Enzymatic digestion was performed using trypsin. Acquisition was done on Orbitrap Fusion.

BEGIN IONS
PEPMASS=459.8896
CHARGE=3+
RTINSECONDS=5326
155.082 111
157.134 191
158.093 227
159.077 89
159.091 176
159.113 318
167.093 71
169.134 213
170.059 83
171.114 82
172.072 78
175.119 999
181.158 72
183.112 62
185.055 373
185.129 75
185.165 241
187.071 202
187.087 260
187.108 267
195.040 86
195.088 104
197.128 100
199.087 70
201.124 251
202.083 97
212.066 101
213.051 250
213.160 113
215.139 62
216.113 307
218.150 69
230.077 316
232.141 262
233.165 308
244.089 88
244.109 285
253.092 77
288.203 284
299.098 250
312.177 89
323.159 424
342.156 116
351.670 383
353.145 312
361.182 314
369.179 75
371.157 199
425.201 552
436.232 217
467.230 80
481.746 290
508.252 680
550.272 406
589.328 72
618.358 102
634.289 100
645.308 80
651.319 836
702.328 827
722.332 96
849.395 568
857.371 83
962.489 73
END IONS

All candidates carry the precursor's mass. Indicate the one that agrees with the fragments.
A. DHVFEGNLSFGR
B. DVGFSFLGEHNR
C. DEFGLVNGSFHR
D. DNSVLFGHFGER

D, namely DNSVLFGHFGER. The b and y ions that match come to 3 for A, 1 for B, 2 for C and 12 for D.

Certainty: 99%
Interpreted peaks:
y1 175.119
y3 361.182
y4 508.252
y5 645.308
y5++ 323.159
y6 702.328
y6++ 351.670
y7 849.395
y7++ 425.201
y8 962.489
y8++ 481.746
b2 230.077
y1-NH3 158.093
b2-H2O 212.066
b2-NH3 213.051
b3-H2O 299.098
a2 202.083
internal-GE-CO 159.077
internal-SV-CO 159.113
internal-GH-CO 167.093
internal-VL-CO 185.165
internal-GE 187.071
internal-SV 187.108
internal-GH 195.088
internal-VL 213.160
internal-FGH 342.156